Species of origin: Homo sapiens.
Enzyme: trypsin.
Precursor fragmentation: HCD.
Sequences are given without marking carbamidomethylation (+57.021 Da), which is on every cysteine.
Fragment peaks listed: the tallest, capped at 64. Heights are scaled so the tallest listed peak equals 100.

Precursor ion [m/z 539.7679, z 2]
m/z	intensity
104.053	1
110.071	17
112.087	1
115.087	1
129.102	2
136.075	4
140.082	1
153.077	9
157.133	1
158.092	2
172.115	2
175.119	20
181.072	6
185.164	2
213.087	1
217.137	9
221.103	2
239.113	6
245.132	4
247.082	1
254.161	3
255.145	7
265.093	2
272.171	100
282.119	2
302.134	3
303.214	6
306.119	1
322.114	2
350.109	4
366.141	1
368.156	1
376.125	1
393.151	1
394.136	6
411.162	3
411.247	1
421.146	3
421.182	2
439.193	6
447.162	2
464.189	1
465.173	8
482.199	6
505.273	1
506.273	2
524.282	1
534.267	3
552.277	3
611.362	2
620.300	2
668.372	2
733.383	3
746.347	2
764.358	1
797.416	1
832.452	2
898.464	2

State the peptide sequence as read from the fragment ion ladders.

Taking the precursor at m/z 539.7679 with its charge of 2+, we get a neutral mass of 1077.521 Da.

Here is the y series, read from the C-terminus and starting from water plus a proton (19.018):
y1 175.119: +156.101 = R
y2 272.171: +97.052 = P
y ion 668.372: +396.201 = an unread stretch
y ion 797.416: +129.044 = E
y ion 898.464: +101.048 = T
From the last y ion up to MH+: 180.06 = H with the terminal +43.01

The b series is read from the N-terminus and starts from a proton (1.007):
b1 181.072: +180.065 = H with the terminal +43.01
b2 282.119: +101.047 = T
b3 411.162: +129.043 = E
b4 482.199: +71.037 = A

Joining the ladders at b 482.199 and y 272.171: 325.17 = an unread stretch

Result: (carb)-HTEA<gap 325.17>PR, incomplete where a mass is shown.

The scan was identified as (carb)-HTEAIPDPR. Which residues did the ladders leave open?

325.17 = IPD (calculated 325.164)
Whole peptide: calculated 1077.520 Da, measured 1077.521.

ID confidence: high, 99%
Fragment ions: 175.119 = y1+, 272.171 = y2+, 668.372 = y6+, 797.416 = y7+, 898.464 = y8+, 181.072 = b1+, 282.119 = b2+, 411.162 = b3+, 482.199 = b4+, 158.092 = y1-NH3+, 254.161 = y2-H2O+, 255.145 = y2-NH3+, 393.151 = b3-H2O+, 464.189 = b4-H2O+, 153.077 = a1+, 213.087 = int(PD), 302.134 = int(TEA), 110.071 = imm. H, 112.087 = imm. R-NH3